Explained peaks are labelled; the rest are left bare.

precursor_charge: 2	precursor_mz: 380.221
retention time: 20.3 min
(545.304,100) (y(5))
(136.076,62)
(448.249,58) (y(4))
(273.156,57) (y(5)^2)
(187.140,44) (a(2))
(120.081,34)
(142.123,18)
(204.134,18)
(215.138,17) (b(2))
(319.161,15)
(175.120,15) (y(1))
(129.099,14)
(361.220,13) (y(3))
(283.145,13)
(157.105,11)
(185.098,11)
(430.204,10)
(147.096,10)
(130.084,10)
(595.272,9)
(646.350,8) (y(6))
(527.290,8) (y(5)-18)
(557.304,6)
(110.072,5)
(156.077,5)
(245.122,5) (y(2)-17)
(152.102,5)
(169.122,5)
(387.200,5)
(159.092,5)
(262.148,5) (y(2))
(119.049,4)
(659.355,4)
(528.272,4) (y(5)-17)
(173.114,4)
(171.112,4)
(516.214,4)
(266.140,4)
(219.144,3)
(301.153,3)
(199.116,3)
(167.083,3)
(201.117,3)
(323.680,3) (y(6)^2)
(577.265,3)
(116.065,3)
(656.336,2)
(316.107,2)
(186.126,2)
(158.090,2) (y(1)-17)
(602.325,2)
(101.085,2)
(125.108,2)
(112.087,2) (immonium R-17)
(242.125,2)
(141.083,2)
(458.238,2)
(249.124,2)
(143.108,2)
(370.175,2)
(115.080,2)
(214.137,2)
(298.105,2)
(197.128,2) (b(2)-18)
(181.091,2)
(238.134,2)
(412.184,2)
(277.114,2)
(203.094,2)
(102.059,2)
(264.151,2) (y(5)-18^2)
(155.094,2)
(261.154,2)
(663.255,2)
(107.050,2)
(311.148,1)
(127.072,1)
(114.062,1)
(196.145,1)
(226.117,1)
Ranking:
1. ITPSVSR (prob. 0.99)
Modified residues: none | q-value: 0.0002 | Protein match: Keratin, type II cytoskeletal 5 (KRT5, P13647) | Protein positions: 23-29 | Protein's organism: Homo sapiens | Measured neutral mass: 758.427 Da | Cleavage: one end was not made by the enzyme

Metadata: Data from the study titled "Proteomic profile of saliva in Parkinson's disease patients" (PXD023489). The sample was obtained from Homo sapiens. Sample conditions: material: saliva. The sample was digested using trypsin. Acquired on Q Exactive.